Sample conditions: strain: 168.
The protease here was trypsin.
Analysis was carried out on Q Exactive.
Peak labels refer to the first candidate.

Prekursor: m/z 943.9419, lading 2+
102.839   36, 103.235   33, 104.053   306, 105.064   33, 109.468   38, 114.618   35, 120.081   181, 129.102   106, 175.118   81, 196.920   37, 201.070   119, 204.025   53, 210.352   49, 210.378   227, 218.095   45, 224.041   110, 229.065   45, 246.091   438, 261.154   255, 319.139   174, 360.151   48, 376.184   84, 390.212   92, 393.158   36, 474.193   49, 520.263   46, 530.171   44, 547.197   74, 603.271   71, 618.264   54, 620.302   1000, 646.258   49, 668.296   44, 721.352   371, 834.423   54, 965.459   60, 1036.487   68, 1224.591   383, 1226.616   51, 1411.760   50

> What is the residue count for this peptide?
The peptide is 17 residues long.

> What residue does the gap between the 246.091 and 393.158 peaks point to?
They sit 147.067 apart, and that matches phenylalanine (F) (residue mass 147.068).

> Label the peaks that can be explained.
y2 +NK at 261.154; y3 +D at 376.184; y5 +PF at 620.302; y6 +T at 721.352; y7 +I at 834.423; y8 +M at 965.459; y11 +STA at 1224.591; b2 +MN at 246.091; b3 +F at 393.158; y1-H2O at 129.102; y5-NH3 at 603.271; b2-NH3 at 229.065; b5-NH3 at 547.197; b6-NH3 at 646.258; a2 at 218.095; int NFG at 319.139; int PFDN at 474.193; Imm-M at 104.053; Imm-F at 120.081

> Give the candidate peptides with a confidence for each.
MNFGNVSTAMITPFDNK (confidence 0.99)

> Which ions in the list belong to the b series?
b2 and b3.

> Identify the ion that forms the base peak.
The peak at m/z 620.302 is the ion y5, which here means the last 5 residues (PFDNK), charge 1+.

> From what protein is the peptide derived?
4-hydroxy-tetrahydrodipicolinate synthase (dapA, Q04796), residues 1 to 17.

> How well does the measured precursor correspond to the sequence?
The expected m/z is 943.9424, making the error -0.5 ppm.